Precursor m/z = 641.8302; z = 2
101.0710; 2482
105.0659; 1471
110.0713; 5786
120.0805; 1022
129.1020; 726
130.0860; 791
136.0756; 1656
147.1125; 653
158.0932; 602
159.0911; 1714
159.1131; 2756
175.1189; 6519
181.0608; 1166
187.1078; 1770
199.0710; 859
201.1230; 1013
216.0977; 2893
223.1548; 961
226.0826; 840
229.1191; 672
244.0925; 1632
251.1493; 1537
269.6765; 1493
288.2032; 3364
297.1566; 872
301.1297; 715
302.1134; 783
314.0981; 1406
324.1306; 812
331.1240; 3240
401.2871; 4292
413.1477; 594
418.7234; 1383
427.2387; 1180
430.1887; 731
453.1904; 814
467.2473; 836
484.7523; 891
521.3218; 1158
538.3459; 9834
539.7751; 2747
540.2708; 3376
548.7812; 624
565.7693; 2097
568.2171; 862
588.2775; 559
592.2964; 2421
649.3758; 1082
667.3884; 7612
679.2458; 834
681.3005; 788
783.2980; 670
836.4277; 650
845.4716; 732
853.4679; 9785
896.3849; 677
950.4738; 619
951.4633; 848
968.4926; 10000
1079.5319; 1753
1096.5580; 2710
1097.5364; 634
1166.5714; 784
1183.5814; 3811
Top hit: VSQDWEHLIR
Reliability: 0.99
Modifications: none | Calculated monoisotopic mass: 1281.6466 Da | Precursor error: -0.6 ppm | Matched intensity: 80% | Backbone bonds with an ion: 9 of 9 | Precursor neutral mass: 1281.646 Da | Stretches of unproven order: none
Assignments:
- imm Q, 101.0710
- imm H, 110.0713
- y1-NH3, 158.0932
- imm W, 159.0911
- a2, 159.1131
- y1, 175.1189
- b2, 187.1078
- internal-SQ, 216.0977
- internal-HL-CO, 223.1548
- internal-QD, 244.0925
- internal-HL, 251.1493
- y2, 288.2032
- b3-H2O, 297.1566
- internal-DW, 302.1134
- internal-SQD, 331.1240
- y3, 401.2871
- y6-NH3^2, 418.7234
- y6^2, 427.2387
- b4, 430.1887
- internal-WEH, 453.1904
- y7^2, 484.7523
- y4-NH3, 521.3218
- y4, 538.3459
- y8-H2O^2, 539.7751
- y8-NH3^2, 540.2708
- y8^2, 548.7812
- internal-DWEH, 568.2171
- y9^2, 592.2964
- y5-H2O, 649.3758
- y5, 667.3884
- y6, 853.4679
- y7-NH3, 951.4633
- y7, 968.4926
- y8-NH3, 1079.5319
- y8, 1096.5580
- y9, 1183.5814

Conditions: Sample conditions: run type: standard. Dissociation method: HCD. The peptides are synthetic standards.